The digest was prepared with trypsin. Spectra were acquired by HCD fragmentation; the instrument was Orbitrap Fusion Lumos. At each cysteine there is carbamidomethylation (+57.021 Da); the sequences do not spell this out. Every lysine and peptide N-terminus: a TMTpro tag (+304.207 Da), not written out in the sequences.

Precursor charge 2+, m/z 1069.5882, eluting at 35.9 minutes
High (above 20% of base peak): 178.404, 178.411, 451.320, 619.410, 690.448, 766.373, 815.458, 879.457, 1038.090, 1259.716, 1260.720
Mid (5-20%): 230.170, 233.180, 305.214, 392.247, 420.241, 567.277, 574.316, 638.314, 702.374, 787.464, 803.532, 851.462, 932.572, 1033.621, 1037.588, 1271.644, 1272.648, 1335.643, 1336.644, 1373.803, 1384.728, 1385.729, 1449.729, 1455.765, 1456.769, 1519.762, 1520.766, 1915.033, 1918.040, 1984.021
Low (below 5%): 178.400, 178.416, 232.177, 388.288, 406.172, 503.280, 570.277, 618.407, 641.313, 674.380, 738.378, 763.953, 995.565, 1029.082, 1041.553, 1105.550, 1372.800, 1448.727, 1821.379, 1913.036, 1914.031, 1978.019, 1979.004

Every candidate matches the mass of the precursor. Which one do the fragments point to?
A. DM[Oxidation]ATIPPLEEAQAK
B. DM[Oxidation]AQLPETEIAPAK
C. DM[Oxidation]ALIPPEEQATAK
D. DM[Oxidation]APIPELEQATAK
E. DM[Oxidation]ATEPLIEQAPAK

Answer B: DM[Oxidation]AQLPETEIAPAK.

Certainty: 99%
Peaks accounted for: 305.214 cleaved tag, 392.247 a1, 420.241 b1, 451.320 y1, 503.280 b2-CH4SO, 567.277 b2, 570.277 int PETEI, 574.316 b3-CH4SO, 619.410 y3, 638.314 b3, 641.313 int PETEIA, 690.448 y4, 702.374 b4-CH4SO, 738.378 a4, 766.373 b4, 803.532 y5, 815.458 b5-CH4SO, 851.462 y13-NH3(2+), 879.457 b5, 932.572 y6, 1033.621 y7, 1037.588 p-CH4SO(2+), 1041.553 b7-CH4SO, 1105.550 b7, 1259.716 y9, 1260.720 y9 iso1, 1271.644 b9-CH4SO, 1272.648 b9-CH4SO iso1, 1335.643 b9, 1336.644 b9 iso1, 1372.800 y10, 1384.728 b10-CH4SO, 1385.729 b10-CH4SO iso1, 1448.727 b10, 1455.765 b11-CH4SO, 1456.769 b11-CH4SO iso1, 1519.762 b11